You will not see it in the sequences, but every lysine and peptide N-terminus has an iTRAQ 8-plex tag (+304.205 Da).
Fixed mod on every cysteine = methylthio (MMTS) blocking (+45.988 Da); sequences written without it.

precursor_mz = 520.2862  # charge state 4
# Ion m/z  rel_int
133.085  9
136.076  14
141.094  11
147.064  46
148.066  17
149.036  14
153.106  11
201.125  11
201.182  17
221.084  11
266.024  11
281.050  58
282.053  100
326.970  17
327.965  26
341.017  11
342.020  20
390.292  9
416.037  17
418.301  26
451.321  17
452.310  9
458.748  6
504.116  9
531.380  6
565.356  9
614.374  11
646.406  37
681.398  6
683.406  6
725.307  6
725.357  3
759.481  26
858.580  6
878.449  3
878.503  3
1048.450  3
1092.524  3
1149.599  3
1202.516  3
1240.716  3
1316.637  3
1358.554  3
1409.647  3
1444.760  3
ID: LLDLVQQSCNYK [99%]
Mods: only the fixed ones
Molecular formula: C77[13C]14H152N22[15N]2O26S2
Precursor mass error: -0.2 ppm
Explained intensity: 22%
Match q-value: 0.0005
Protein match: NHP2-like protein 1 (SNU13, P55769)
Position in protein: 22-33
Organism: Homo sapiens
Precursor neutral mass: 2077.116 Da
Order not shown by the fragments: V5-Q6, Q7-N10
Matched peaks: 451.321 -> y1 +K; 614.374 -> y2 +Y; 1092.524 -> y6; 418.301 -> b1 +L; 531.380 -> b2 +L; 646.406 -> b3 +D; 759.481 -> b4 +L; 136.076 -> imm Y

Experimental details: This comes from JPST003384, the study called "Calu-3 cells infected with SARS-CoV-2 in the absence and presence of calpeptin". Source species: Homo sapiens. The sample: strain: Calu-3; material: cells. Protease for the digest: trypsin. Data were collected on TripleTOF 5600.